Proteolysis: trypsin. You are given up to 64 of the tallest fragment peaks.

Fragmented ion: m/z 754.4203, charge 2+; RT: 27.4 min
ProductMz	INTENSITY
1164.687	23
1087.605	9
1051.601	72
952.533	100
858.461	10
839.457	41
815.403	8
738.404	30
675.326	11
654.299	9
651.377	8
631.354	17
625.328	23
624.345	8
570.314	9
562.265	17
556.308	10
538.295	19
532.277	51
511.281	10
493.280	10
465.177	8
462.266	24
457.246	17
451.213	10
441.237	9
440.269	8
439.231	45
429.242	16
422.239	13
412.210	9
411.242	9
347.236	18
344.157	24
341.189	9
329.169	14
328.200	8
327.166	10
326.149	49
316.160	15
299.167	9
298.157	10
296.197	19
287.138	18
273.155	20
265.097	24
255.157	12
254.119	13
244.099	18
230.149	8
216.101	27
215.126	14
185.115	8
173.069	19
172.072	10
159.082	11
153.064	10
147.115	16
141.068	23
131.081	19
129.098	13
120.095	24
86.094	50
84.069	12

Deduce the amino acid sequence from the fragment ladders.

The 2+ precursor at m/z 754.4203 corresponds to a neutral mass of 1506.826 Da.

y series, read from the C-terminus, starting from water plus a proton (19.018):
y1 147.115: +128.097 = K
y3 347.236: +200.121 = a gap that may be L/I + S, or T + V (this step gives no order)
y4 462.266: +115.030 = D
y5 625.328: +163.062 = Y
y6 738.404: +113.076 = L/I
y7 839.457: +101.053 = T
y8 952.533: +113.076 = L/I
y9 1051.601: +99.068 = V
y10 1164.687: +113.086 = L/I
Intact peptide (MH+) less the final y ion: 343.15 = an unread stretch

b ions: N-terminus first, starting mass one proton (1.007):
b2 159.082: +158.075 = a gap that may be A + S, or G + T (this step gives no order)
b3 216.101: +57.019 = G
b(n) 344.157: +128.056 = a gap that may be Q, or A + G (this step gives no order)
b(n) 457.246: +113.089 = L/I
b(n) 556.308: +99.062 = V

These steps get as far as [158.075]G[128.056]LVLTLYD[200.121]K, leaving the gaps open. Each L may be isoleucine.

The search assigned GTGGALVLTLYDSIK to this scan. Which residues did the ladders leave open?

The gap of 158.075 is GT, calculated 158.069.
The gap of 128.056 is GA, calculated 128.059.
The gap of 200.121 is SI, calculated 200.116.
The peptide's calculated mass is 1506.829 Da.

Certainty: 99%
Matched peaks: y1 = 147.115, y3 = 347.236, y4 = 462.266, y5 = 625.328, y6 = 738.404, y7 = 839.457, y8 = 952.533, y9 = 1051.601, y10 = 1164.687, b2 = 159.082, b3 = 216.101, b5 = 344.157, b6 = 457.246, b7 = 556.308, y7-H2O++ = 411.242, b2-H2O = 141.068, b5-H2O = 326.149, b6-H2O = 439.231, b7-H2O = 538.295, b8-H2O = 651.377, a2 = 131.081, a5 = 316.160, int. TGGA = 287.138, imm(L/I) = 86.094